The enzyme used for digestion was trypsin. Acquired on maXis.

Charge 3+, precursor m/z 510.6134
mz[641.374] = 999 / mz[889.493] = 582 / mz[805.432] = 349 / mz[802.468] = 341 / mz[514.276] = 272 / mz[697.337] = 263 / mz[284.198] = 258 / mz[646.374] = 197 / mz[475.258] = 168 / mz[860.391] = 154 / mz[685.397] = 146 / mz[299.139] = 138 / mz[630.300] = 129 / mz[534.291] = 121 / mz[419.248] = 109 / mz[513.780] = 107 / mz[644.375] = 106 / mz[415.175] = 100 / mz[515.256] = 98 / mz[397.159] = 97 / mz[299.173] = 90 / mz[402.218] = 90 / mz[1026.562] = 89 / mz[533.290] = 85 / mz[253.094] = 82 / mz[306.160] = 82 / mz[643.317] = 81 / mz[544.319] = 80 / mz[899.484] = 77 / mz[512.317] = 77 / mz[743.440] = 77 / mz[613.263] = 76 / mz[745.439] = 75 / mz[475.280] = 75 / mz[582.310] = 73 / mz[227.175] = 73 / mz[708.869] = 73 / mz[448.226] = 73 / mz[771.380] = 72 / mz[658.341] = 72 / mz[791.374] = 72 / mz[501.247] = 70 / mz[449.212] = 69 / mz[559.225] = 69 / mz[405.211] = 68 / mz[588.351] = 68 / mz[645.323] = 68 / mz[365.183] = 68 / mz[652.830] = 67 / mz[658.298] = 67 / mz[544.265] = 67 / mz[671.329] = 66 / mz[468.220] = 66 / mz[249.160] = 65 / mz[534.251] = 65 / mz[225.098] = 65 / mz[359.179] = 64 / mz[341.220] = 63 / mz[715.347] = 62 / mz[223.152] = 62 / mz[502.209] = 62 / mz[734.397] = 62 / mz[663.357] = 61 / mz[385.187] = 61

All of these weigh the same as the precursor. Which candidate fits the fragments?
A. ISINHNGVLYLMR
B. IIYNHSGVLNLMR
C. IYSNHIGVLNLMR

B, IIYNHSGVLNLMR. Match counts for b and y ions: 4 for A, 11 for B and 7 for C.

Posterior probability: 0.99
Fragment assignments:
  227.175 b_2
  306.160 y_2
  341.220 int. LNL
  402.218 y_3-NH3
  415.175 int. YNH
  419.248 y_3
  513.780 y_9^2
  533.290 y_4
  643.317 y_11-H2O^2
  646.374 y_5
  708.869 y_12^2
  745.439 y_6
  802.468 y_7
  889.493 y_8
  1026.562 y_9